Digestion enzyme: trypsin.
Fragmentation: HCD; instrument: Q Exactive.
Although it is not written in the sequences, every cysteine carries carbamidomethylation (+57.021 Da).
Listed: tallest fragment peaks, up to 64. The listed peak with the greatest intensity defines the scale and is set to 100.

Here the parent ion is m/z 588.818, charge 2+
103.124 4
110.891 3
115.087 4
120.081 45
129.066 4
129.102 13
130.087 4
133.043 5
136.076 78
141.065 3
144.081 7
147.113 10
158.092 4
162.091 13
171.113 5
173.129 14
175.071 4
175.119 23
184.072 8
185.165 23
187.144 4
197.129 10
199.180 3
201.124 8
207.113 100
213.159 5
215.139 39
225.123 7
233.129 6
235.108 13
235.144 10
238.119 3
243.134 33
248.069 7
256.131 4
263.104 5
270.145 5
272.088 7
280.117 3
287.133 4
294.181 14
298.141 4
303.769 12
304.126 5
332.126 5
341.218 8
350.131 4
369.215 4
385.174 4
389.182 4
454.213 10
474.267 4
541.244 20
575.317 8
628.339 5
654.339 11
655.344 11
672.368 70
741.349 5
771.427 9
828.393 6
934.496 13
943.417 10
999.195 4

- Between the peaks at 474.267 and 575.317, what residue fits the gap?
  Gap of 101.050 observed, consistent with residue mass 101.048 for threonine (T).

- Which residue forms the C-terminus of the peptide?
  It is arginine (R).

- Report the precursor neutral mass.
  M = (m/z − 1.00728) × 2 = 1175.621 Da.

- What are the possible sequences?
  ELYVPTGIER - 0.99

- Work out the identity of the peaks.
  * 136.076 = Imm-Y
* 158.092 = y1-17
* 175.119 = y1
* 215.139 = a2
* 225.123 = b2-18
* 238.119 = internal PTG-18
* 243.134 = b2
* 256.131 = internal PTG
* 287.133 = y2-17
* 369.215 = internal PTGI
* 474.267 = y4
* 575.317 = y5
* 655.344 = y6-17
* 672.368 = y6
* 934.496 = y8
Probable co-eluting peptide: SFDSSISCFK (2+), giving y1 147.113, b2 235.108, y2 294.181, y3 454.213, y4 541.244, y7 828.393, y8 943.417